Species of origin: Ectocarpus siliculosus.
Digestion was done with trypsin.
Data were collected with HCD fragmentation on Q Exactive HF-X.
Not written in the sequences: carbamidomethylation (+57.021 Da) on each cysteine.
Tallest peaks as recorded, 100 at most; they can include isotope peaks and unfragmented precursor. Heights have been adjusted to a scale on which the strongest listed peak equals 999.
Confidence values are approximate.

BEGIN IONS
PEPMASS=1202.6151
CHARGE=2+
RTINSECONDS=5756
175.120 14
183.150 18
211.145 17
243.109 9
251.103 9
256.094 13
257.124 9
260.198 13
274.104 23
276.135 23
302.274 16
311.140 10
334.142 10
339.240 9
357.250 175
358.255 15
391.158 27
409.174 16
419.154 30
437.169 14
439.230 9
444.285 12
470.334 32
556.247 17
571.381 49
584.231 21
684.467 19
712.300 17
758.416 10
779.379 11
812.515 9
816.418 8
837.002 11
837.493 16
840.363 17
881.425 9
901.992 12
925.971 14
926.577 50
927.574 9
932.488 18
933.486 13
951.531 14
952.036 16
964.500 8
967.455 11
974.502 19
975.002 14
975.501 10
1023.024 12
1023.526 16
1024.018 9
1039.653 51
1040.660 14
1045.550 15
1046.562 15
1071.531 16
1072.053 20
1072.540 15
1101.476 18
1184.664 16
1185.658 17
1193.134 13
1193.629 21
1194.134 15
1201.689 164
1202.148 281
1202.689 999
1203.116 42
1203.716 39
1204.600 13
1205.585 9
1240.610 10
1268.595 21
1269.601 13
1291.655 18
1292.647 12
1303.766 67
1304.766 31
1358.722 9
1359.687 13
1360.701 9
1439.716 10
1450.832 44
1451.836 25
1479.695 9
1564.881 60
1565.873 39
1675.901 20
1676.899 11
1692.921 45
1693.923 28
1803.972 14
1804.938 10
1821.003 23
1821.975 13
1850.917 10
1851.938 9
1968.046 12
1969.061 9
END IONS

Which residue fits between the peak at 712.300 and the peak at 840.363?
They sit 128.063 apart, and that matches glutamine (Q) (residue mass 128.059).

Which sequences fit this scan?
1) ADSYFQQNFTYLNQITLPLK (99%)

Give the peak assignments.
- 260.198: y2
- 357.250: y3
- 470.334: y4
- 571.381: y5
- 684.467: y6
- 812.515: y7
- 926.577: y8
- 1039.653: y9
- 1303.766: y11
- 1450.832: y12
- 1564.881: y13
- 1692.921: y14
- 1821.003: y15
- 1968.046: y16
- 274.104: b3
- 437.169: b4
- 584.231: b5
- 712.300: b6
- 840.363: b7
- 1101.476: b9
- 339.240: y3-18
- 1675.901: y14-17
- 1803.972: y15-17
- 901.992: y15-18^2
- 256.094: b3-18
- 419.154: b4-18
- 409.174: a4
- 183.150: internal LP-28
- 211.145: internal LP
- 243.109: internal QN
- 251.103: internal SY
- 257.124: internal QQ
- 276.135: internal FQ
- 311.140: internal YF
- 358.255: y3 13C
- 927.574: y8 13C
- 1040.660: y9 13C
- 1304.766: y11 13C
- 1451.836: y12 13C
- 1565.873: y13 13C
- 1676.899: y14-17 13C
- 1693.923: y14 13C
- 1969.061: y16 13C

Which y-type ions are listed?
y2, y3, y4, y5, y6, y7, y8, y9, y11, y12, y13, y14, y15 and y16.